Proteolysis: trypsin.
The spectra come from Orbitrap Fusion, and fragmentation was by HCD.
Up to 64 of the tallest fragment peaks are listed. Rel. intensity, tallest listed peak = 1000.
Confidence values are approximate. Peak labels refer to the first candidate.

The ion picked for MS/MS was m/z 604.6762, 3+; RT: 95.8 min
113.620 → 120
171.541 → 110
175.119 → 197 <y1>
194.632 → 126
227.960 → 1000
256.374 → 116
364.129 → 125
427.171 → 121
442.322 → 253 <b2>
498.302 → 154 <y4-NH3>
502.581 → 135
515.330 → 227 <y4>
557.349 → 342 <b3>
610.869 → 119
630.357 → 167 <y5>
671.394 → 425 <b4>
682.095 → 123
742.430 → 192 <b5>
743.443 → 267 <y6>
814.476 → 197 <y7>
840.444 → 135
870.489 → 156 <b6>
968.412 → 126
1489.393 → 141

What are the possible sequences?
  [+229.1629]-LVDNAQQALDNLLR (99%)

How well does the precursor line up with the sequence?
Compared with the calculated m/z (604.6774), the error amounts to -2.0 ppm.

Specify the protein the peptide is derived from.
Short stop, isoform H (shot, A1Z9J3), residues 5246 to 5259.

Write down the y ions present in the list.
y1, y4, y5, y6 and y7.